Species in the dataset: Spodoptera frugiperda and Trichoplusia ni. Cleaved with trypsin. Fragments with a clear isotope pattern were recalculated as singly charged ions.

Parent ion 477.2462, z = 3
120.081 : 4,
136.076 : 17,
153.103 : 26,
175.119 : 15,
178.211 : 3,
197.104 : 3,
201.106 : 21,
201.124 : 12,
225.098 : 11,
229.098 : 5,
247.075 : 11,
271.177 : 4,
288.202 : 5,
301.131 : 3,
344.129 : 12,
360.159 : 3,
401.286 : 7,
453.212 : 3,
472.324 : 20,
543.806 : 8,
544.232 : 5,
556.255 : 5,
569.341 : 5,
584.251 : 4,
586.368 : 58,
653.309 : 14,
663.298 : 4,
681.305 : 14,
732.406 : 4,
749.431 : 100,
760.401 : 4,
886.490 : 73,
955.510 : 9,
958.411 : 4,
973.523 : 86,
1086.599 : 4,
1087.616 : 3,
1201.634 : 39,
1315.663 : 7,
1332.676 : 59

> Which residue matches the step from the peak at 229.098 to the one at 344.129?
Here the gap is 115.031, a match for aspartate (D) with its residue mass of 115.027.

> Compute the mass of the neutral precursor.
(m/z − 1.00728) × 3 = 1428.717 Da.

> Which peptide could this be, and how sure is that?
PMDISHYNALLR
Reliability: 0.99
Also possible: none found

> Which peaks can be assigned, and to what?
175.12 = y1; 288.20 = y2; 401.29 = y3; 472.32 = y4; 586.37 = y5; 749.43 = y6; 886.49 = y7; 973.52 = y8; 1086.60 = y9; 543.81 = y9++; 1201.63 = y10; 1332.68 = y11; 229.10 = b2; 344.13 = b3; 681.31 = b6; 958.41 = b8; 271.18 = y2-NH3; 569.34 = y5-NH3; 732.41 = y6-NH3; 955.51 = y8-H2O; 663.30 = b6-H2O; 201.11 = a2; 653.31 = a6; 197.10 = internal SH-CO; 201.12 = internal IS; 225.10 = internal SH; 247.08 = internal MD; 301.13 = internal HY; 360.16 = internal MDI; 453.21 = internal DISH; 136.08 = imm Y

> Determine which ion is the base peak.
Ion: y6. m/z: 749.431. Corresponds to the last 6 residues (YNALLR), charge 1+.

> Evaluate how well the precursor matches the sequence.
The expected m/z is 477.2467, making the error -1.1 ppm.

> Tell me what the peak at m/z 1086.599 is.
The ion y9 accounts for m/z 1086.599: the last 9 residues (ISHYNALLR), charge 1+.

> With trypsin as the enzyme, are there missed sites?
There are none.